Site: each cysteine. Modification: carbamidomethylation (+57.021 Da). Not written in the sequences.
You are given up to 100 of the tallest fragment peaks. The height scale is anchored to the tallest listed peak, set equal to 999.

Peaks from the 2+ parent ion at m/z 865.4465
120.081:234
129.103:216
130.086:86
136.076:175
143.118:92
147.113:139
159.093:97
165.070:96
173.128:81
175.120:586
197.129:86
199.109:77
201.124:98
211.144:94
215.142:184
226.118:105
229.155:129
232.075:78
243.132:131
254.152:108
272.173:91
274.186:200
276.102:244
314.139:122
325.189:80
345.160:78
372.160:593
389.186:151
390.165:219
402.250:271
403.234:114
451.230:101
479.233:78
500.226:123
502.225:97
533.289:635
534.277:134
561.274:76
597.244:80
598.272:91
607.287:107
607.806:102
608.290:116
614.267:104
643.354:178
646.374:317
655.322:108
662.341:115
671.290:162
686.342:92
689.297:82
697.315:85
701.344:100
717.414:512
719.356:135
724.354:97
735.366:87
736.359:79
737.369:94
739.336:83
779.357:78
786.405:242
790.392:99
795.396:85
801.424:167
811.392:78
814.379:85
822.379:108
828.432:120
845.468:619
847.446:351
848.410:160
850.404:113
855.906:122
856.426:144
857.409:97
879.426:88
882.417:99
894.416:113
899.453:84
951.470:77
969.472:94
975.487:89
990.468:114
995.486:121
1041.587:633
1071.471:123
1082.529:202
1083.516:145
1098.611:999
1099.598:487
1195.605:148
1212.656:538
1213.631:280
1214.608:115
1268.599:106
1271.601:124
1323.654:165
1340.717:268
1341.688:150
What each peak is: 175.120 y1, 274.186 y2, 402.250 y3, 533.289 y4, 646.374 y5, 717.414 y6, 845.468 y7, 1041.587 y9, 1098.611 y10, 1212.656 y11, 1340.717 y12, 243.132 b2, 390.165 b3, 689.297 b6, 828.432 y7-NH3, 662.341 y12-NH3++, 372.160 b3-H2O, 500.226 b4-H2O, 614.267 b5-H2O, 671.290 b6-H2O, 215.142 a2, 856.426 prec-H2O++, 197.129 int. PV, 254.152 int. GPV, 276.102 int. M(ox)Q, 325.189 int. PVQ, 389.186 int. IM(ox)Q
Rank 1: EIM(ox)QNGPVQAIMQVR
Estimated confidence: 99%
Chemical formula: C72H124N22O23S2; Calculated monoisotopic mass: 1728.8651 Da; Explained intensity: 48%; Cleavages seen: 12 of 14; Protein's organism: Homo sapiens; Observed mass: 1728.878 Da

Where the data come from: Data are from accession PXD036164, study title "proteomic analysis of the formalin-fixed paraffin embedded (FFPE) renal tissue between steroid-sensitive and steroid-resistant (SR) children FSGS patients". The specimen is from Homo sapiens. The sample: material: kidney biopsy, formalin-fixed paraffin-embedded; clinical group: focal segmental glomerulosclerosis (children). The digest was prepared with trypsin. Spectra from Q Exactive HF, fragmentation method HCD.